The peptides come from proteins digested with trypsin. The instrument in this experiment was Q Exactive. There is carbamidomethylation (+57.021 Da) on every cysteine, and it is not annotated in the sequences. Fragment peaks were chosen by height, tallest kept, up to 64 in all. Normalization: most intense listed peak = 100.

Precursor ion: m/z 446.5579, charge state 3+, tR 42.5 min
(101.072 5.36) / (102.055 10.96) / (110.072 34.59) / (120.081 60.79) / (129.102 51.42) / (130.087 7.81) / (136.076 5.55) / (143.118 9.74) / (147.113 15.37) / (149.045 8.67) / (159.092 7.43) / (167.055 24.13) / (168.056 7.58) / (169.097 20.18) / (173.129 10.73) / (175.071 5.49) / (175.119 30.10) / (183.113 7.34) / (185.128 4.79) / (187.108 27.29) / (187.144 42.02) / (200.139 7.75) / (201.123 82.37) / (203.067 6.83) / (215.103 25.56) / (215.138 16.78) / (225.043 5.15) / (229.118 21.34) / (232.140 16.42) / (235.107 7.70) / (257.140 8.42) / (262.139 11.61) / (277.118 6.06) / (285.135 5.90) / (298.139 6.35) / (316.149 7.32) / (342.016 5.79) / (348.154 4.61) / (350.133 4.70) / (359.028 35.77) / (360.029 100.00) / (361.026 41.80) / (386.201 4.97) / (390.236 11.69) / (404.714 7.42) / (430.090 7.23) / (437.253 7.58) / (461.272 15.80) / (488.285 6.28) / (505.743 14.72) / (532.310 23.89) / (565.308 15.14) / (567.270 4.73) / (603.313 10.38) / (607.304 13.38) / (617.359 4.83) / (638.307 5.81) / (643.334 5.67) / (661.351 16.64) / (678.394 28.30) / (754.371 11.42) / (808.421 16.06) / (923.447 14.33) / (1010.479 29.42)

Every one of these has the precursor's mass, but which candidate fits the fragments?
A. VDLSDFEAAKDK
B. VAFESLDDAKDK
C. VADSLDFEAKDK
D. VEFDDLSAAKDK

VDLSDFEAAKDK, candidate A.

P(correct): 99%
Explained peaks: 102.06 immonium E | 120.08 immonium F | 129.10 y1-18 | 130.09 y1-17 | 147.11 y1 | 187.11 a2 | 215.10 b2 | 262.14 y2 | 298.14 int. DLS-18 | 316.15 int. DLS | 348.15 int. FEA | 350.13 int. SDF | 386.20 int. AAKD | 390.24 y3 | 404.71 y7^2 | 461.27 y4 | 505.74 y9^2 | 532.31 y5 | 661.35 y6 | 808.42 y7 | 923.45 y8 | 1010.48 y9